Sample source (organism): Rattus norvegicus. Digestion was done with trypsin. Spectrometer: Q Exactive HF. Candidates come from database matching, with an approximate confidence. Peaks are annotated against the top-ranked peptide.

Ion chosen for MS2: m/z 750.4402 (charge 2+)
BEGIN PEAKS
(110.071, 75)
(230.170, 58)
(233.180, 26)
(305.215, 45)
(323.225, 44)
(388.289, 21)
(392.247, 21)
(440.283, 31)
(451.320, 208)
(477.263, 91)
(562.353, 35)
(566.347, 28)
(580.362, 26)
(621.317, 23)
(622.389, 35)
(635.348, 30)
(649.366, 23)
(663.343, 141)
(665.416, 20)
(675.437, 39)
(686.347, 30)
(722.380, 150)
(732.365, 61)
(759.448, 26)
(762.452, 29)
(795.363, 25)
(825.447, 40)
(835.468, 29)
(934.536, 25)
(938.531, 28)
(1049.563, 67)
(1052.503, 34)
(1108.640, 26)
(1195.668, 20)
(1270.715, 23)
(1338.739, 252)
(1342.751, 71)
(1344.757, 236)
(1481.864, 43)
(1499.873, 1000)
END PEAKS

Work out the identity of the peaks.
y1 = 451.32 | y2 = 566.35 | y3 = 665.42 | y4 = 825.45 | y5 = 938.53 | y7 = 1108.64 | b1 = 392.25 | b3 = 562.35 | b4 = 675.44 | b5 = 835.47 | b6 = 934.54 | b7 = 1049.56 | precursor = 1499.87 | whole tag = 305.22

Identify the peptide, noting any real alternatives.
(+304.21)-SGLLC(+57.02)VDK(+304.21), confident

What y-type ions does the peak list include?
y1, y2, y3, y4, y5 and y7.

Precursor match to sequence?
The calculated m/z is 750.4410, so the error is -1.1 ppm.